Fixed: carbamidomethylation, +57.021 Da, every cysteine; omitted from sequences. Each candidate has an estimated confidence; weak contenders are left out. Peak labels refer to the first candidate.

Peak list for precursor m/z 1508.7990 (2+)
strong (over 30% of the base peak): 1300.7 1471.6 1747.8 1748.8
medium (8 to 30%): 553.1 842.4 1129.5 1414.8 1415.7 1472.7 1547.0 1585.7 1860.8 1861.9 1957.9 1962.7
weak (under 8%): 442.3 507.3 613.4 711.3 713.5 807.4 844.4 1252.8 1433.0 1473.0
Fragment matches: 442.3 is y4, 1300.7 is y11, 1471.6 is y13 +GN, 1747.8 is y15 +YL, 1860.8 is y16 +I, 842.4 is b8, 1433.0 is b14, 711.3 is b7-H2O, 1252.8 is b13-NH3, 1585.7 is b16-NH3, 1414.8 is y12 or b14-H2O, 1472.7 is y13 isotope, 1861.9 is y16 isotope
Peptide candidates:
#1 FGIVNPTIVGGTIYLGNSWDWVNAVPVK	90%
Modifications: none | Matched intensity: 58% | Backbone bonds with an ion: 7 of 27 | Protein's organism: Acidithiobacillus caldus | Residues whose order the peaks leave open: F1-I8, V9-T12, G16-N17, S18-A24, V25-K28

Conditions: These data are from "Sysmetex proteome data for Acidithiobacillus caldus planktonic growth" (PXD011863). The material is from Acidithiobacillus caldus. Sample conditions: material: planktonic cells. Proteolysis: trypsin. The peptides were measured on LTQ Orbitrap Elite. Fragment tolerance: 0.5 m/z.